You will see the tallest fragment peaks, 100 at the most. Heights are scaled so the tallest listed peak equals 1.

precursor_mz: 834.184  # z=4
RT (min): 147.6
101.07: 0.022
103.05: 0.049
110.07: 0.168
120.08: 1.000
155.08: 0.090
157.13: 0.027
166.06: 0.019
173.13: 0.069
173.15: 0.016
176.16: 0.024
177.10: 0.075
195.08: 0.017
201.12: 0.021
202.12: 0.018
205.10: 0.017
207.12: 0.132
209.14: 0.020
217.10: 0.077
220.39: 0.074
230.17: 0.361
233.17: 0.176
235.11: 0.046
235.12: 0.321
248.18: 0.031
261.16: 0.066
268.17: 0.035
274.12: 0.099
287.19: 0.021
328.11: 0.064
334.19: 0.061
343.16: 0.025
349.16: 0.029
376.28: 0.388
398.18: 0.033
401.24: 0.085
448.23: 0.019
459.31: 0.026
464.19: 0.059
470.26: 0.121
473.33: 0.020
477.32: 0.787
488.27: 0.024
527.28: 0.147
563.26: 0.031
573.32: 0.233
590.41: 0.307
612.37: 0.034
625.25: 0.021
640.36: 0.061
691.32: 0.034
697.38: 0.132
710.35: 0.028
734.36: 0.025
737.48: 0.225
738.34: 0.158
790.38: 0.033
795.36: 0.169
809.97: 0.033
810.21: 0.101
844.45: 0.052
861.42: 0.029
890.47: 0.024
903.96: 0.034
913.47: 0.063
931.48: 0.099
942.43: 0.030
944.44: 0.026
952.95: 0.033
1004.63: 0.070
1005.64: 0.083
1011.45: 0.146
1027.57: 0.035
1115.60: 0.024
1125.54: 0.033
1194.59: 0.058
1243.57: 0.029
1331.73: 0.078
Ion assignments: 376.28 -> y1 +K(+229.16); 477.32 -> y2 +T; 590.41 -> y3 +I; 737.48 -> y4 +F; 1004.63 -> y7 +PGI; 1331.73 -> y10 +PDD; 287.19 -> b1 +(+229.16)-G; 401.24 -> b2 +N; 625.25 -> b4 +S(+79.97)G; 738.34 -> b5 +L; 795.36 -> b6 +G; 942.43 -> b7 +F; 459.31 -> y2-H2O; 470.26 -> b3-H3PO4; 527.28 -> b4-H3PO4; 640.36 -> b5-H3PO4; 697.38 -> b6-H3PO4; 844.45 -> b7-H3PO4; 931.48 -> b8-H3PO4; 1011.45 -> b8-H2O; 1115.60 -> b10-H3PO4; 710.35 -> a5; 155.08 -> int. PG; 173.13 -> int. SI-CO; 177.10 -> int. GF-CO; 201.12 -> int. SI; 205.10 -> int. GF; 207.12 -> int. PH-CO; 217.10 -> int. FS-H2O; 233.17 -> int. IF-CO; 235.11 -> int. FS; 235.12 -> int. PH; 261.16 -> int. IF; 268.17 -> int. PGI; 328.11 -> int. PDD; 334.19 -> int. PHV; 343.16 -> int. IDN; 349.16 -> int. NPH; 448.23 -> int. NPHV; 464.19 -> int. DNPH; 110.07 -> imm. H; 120.08 -> imm. F; 230.17 -> whole tag; 1005.64 -> y7 iso1
Candidates:
- (+229.16)-GNS(+79.97)GLGFSIAGGIDNPHVPDDPGIFITK(+229.16) - 99%
PTMs: a TMT 6/10/11-plex tag on the N-terminus, phosphorylation on S3 and a TMT 6/10/11-plex tag on K28
Molecular formula: C141[13C]8H232N35[15N]2O47P
Bonds covered: 12 of 27
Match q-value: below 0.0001
From protein: Disks large homolog 3 (Dlg3, P70175)
Protein positions: 155-182

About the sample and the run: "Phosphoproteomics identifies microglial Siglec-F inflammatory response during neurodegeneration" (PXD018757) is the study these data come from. Sample organism: Mus musculus. Recorded for this sample: method: TMT labelled, phosphopeptide enrichment, LC-MS/MS. The protease here was trypsin. The data were collected using HCD fragmentation.